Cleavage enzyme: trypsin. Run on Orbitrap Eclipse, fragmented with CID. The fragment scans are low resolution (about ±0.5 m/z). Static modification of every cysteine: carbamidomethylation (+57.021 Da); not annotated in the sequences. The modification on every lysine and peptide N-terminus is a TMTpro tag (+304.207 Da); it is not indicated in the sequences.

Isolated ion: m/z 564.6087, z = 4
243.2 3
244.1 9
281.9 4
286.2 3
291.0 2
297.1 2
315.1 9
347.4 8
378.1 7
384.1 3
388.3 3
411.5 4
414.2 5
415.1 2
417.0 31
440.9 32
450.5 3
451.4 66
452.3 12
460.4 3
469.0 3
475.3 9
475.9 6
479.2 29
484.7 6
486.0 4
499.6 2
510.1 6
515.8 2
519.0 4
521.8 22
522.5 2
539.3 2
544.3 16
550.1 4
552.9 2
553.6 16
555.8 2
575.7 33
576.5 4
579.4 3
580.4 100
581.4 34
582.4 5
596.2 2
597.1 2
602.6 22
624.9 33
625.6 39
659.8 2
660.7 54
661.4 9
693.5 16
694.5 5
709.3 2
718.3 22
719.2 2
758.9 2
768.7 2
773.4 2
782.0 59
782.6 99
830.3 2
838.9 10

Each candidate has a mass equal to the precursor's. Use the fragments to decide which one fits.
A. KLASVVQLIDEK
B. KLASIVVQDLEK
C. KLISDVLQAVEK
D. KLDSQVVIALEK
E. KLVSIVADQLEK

Option: E; peptide: KLVSIVADQLEK. Matched b and y ions: 4 for A, 9 for B, 4 for C, 8 for D and 16 for E.

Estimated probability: 99%
Fragment assignments:
451.4  y1
452.3  y1+i
475.3  b3(2+)
553.6  y7(2+)
575.7  b5(2+)
580.4  y2
581.4  y2+i
624.9  b6(2+)
660.7  b7(2+)
693.5  y3
694.5  y3+i
718.3  b8(2+)
782.0  b9(2+)
838.9  b10(2+)